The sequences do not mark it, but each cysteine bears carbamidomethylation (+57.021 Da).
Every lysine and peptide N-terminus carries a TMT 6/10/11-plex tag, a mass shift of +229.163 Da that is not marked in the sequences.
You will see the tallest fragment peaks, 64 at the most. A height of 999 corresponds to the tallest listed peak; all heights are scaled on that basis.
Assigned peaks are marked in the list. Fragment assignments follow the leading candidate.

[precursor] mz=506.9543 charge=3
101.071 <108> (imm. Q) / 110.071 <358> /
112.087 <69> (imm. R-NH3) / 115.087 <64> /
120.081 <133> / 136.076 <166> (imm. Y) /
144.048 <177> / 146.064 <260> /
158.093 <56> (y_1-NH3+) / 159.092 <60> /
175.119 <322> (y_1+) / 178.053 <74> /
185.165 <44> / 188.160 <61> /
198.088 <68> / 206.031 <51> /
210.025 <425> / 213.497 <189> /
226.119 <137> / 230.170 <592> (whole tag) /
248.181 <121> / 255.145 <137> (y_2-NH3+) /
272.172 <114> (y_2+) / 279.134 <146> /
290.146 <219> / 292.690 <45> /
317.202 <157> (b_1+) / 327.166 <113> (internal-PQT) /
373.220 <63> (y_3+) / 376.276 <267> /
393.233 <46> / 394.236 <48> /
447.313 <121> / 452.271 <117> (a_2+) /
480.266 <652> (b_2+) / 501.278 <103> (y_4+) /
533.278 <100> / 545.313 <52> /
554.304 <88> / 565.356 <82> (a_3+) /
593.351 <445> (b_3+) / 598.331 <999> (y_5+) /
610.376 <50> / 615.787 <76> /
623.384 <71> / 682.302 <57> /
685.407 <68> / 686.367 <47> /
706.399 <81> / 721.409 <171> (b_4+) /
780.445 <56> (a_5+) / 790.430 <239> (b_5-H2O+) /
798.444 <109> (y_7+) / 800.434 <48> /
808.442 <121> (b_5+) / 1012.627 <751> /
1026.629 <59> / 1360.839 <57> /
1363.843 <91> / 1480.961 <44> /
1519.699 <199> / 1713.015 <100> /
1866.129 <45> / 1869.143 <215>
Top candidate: SYIQSLPQTPR
ID confidence: 99%
Mods: only the fixed ones; Backbone bonds with an ion: 10 of 10; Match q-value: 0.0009; Organism: Homo sapiens; Neutral mass: 1517.841 Da; Order not fixed by the main ion series: none

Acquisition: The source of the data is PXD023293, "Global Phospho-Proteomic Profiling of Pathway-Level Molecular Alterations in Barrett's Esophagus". Sample source (organism): Homo sapiens. Sample conditions: material: esophageal biopsy; multiplexed: Barrett's esophagus, paired adjacent normal and non-Barrett's control biopsies. Protease used: trypsin. The measurements were made on Q Exactive HF-X. Note that fragments of known charge are reported as if singly charged.